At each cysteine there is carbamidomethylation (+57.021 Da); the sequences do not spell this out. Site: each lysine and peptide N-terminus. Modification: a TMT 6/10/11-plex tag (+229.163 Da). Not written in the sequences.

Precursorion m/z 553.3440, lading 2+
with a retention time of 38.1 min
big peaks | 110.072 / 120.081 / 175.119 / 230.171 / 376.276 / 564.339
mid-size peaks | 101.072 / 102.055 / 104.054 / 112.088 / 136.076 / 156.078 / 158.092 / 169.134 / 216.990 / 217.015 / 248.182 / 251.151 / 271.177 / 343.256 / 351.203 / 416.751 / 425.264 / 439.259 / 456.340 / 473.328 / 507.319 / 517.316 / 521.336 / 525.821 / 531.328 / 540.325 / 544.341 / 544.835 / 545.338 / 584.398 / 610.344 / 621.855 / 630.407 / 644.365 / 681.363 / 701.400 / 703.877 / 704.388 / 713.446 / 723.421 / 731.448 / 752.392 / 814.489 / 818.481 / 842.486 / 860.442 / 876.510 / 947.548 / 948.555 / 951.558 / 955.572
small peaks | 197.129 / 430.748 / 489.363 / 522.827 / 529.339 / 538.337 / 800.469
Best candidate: SSLLTSLR
Match confidence: 99%
Mods: only the fixed ones; Formula: C45[13C]4H89N12[15N]O15; Mass error: +2.6 ppm; Bonds covered: 5 of 7; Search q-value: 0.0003; Precursor neutral mass: 1104.673 Da; Order not shown by the fragments: S1-L3
Assignments: 175.119 -> y1 +R, 517.316 -> b3 +SSL, 630.407 -> b4 +L, 731.448 -> b5 +T, 818.481 -> b6 +S, 158.092 -> y1-NH3, 271.177 -> y2-NH3, 713.446 -> b5-H2O, 800.469 -> b6-H2O, 544.341 -> p-H2O 2+, 544.835 -> p-NH3 2+, 112.088 -> Imm-R-NH3, 230.171 -> intact tag, 545.338 -> p-NH3 2+ 13C
Probably co-isolated: LLQEEIHGMK/3 at m/z 552.66, with 376.276 -> y1, 456.340 -> b2, 507.319 -> y2, 564.339 -> y3, 584.398 -> b3, 701.400 -> y4, 842.486 -> b5

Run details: Sample source (organism): Rattus norvegicus. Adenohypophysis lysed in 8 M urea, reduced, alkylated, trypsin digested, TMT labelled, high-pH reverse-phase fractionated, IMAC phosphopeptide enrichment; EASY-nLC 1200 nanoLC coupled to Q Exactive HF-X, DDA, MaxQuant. Sample details: material: adenohypophysis; multiplexed conditions: negative control and GnRH (gonadorelin) treated. Enzymatic digestion was performed using trypsin. MS/MS fragmentation: HCD.